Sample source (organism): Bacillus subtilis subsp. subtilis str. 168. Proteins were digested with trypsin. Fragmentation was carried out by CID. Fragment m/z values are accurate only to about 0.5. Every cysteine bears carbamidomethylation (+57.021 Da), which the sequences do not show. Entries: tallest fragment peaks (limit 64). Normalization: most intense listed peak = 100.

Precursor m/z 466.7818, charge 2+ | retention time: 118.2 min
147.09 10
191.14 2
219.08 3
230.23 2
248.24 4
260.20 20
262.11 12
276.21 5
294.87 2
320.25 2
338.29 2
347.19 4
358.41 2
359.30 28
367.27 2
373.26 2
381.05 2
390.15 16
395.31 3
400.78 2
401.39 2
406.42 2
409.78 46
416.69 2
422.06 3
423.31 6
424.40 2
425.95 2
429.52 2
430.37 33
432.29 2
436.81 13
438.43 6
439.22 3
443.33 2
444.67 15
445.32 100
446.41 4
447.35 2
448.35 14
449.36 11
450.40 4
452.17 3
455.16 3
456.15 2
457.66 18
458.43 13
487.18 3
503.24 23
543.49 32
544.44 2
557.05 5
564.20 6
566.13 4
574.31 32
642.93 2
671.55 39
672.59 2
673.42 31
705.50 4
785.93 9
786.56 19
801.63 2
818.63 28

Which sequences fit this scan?
[+43.0058]-AFQLAVLK (90%)

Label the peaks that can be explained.
409.78 is y7^2; 671.55 is y6; 430.37 is y4; 574.31 is b5; 543.49 is y5; 673.42 is b6; 359.30 is y3; 818.63 is y7; 503.24 is b4; 260.20 is y2; 786.56 is b7; 457.66 is p-18^2; 390.15 is b3; 262.11 is b2; 147.09 is y1; 672.59 is y6 M+1; 544.44 is y5 M+1

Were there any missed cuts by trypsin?
No, none.